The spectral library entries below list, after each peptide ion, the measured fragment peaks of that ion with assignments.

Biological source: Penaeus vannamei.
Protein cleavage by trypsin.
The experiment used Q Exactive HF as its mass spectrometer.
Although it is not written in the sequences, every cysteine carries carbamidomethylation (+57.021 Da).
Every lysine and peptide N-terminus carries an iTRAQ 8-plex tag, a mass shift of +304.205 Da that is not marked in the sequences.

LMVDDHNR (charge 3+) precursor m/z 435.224
755.342, 16% (y6)
711.450, 14%
656.274, 32% (y5)
654.389, 12%
549.331, 24% (b2)
541.247, 21% (y4)
505.284, 18%
491.271, 10%
451.313, 35%
426.220, 55% (y3)
420.235, 13%
418.290, 100%
390.295, 13%
376.242, 10%
348.250, 16%
305.206, 32%
289.160, 13% (y2)
221.194, 16%
219.192, 20%
215.166, 24%
213.613, 12% (y3²⁺)
213.159, 16%
203.183, 20%
201.182, 22%
175.119, 26% (y1)
163.111, 10%
163.098, 22%
160.088, 21%
159.103, 18%
158.109, 27%
158.080, 12%
156.102, 28%
153.107, 66%
147.109, 28%
145.099, 24%
143.101, 10%
141.093, 34%
136.075, 25%
110.071, 29% (imm. H)
104.053, 41% (imm. M)
Est. probability: 0.90

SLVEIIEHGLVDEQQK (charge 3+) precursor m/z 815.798
1220.675, 35% (y8)
1088.647, 50% (b7)
1071.093, 18%
1050.574, 27% (y6)
959.609, 30% (b6)
951.502, 46% (y5)
900.474, 14%
846.523, 57% (b5)
836.476, 23% (y4)
805.456, 27% (b12²⁺)
733.438, 72% (b4)
698.411, 35% (b10²⁺)
684.412, 23%
679.370, 29% (y9²⁺)
664.430, 16%
641.868, 100% (b9²⁺)
613.357, 37% (b8²⁺)
604.393, 25% (b3)
579.374, 17% (y2)
510.253, 17%
505.328, 22% (b2)
451.314, 97% (y1)
439.217, 28%
426.197, 20%
418.291, 14%
392.243, 19% (b1)
310.176, 28%
305.209, 27%
282.180, 18%
253.079, 24%
221.194, 17%
219.192, 75%
203.183, 15%
201.182, 77%
163.111, 18%
159.092, 21%
145.099, 34%
143.101, 23%
136.076, 32%
110.071, 93% (imm. H)
Est. probability: 0.99

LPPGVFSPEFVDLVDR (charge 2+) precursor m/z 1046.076
1787.925, 6%
1673.850, 28% (y15)
1656.865, 6%
1576.781, 7% (y14)
1499.743, 6%
1480.744, 6%
1479.759, 7% (y13)
1323.662, 9% (y11)
1176.587, 8% (y10)
1172.556, 7%
1089.555, 15% (y9)
933.513, 13%
915.505, 9%
863.469, 5% (y7)
837.931, 33% (y15²⁺ isotope)
837.431, 26% (y15²⁺)
820.433, 13%
733.401, 10%
505.287, 8%
502.297, 32% (y4)
451.315, 7%
418.294, 100% (b1)
417.291, 6%
390.298, 19% (a1)
376.246, 7%
351.201, 9% (internal PPGV)
323.208, 8%
305.209, 29%
304.226, 16%
254.149, 9% (internal PGV)
253.078, 7%
219.192, 9%
201.182, 13%
175.119, 24% (y1)
163.111, 7%
155.081, 7% (internal PG)
145.110, 8%
145.099, 29%
143.110, 6%
143.099, 19%
Est. probability: 0.99

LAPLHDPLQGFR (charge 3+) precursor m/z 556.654
969.488, 7% (y8)
832.431, 17% (y7)
717.404, 100% (y6)
700.490, 8%
699.467, 31% (b4)
671.471, 12% (a4)
620.352, 6% (y5)
586.383, 7% (b3)
552.362, 5%
532.333, 4%
507.268, 8% (y4)
489.328, 61% (b2)
485.247, 10% (y8²⁺)
476.279, 16% (b6²⁺)
463.230, 6% (internal PLHD)
451.314, 9%
418.763, 5% (b5²⁺)
418.291, 34% (b1)
404.767, 5%
394.291, 6%
390.296, 5% (a1)
362.226, 4%
305.207, 8%
255.085, 8%
253.096, 24%
227.103, 5%
219.193, 6%
201.184, 5%
183.149, 8%
175.119, 13% (y1)
170.118, 5%
166.086, 4%
163.098, 27%
160.088, 9%
158.081, 5%
149.117, 4%
147.109, 4%
139.087, 5%
136.076, 11%
110.072, 80% (imm. H)
Est. probability: 0.99

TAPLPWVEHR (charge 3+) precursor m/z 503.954
823.420, 44% (y6)
726.365, 21% (y5)
691.391, 11%
687.432, 16% (b4)
659.437, 8% (a4)
578.307, 11%
540.289, 23% (y4)
496.965, 9%
477.295, 83% (b2)
459.285, 19% (b2-H2O)
451.315, 13%
441.217, 8% (y3)
415.037, 27%
412.214, 15% (y6²⁺)
406.258, 11% (b1)
404.279, 9%
388.244, 12%
359.028, 17%
344.976, 27%
312.178, 23% (y2)
305.208, 10%
299.061, 100%
284.139, 13% (internal PW)
281.051, 14%
256.144, 10% (internal PW-CO)
239.095, 14%
219.193, 10%
214.100, 9%
203.102, 8%
201.182, 10%
175.119, 26% (y1)
167.055, 44%
160.088, 12%
159.091, 12% (imm. W)
156.077, 22%
153.108, 10%
149.045, 25%
145.099, 8%
136.076, 8%
110.072, 31% (imm. H)
Est. probability: 0.99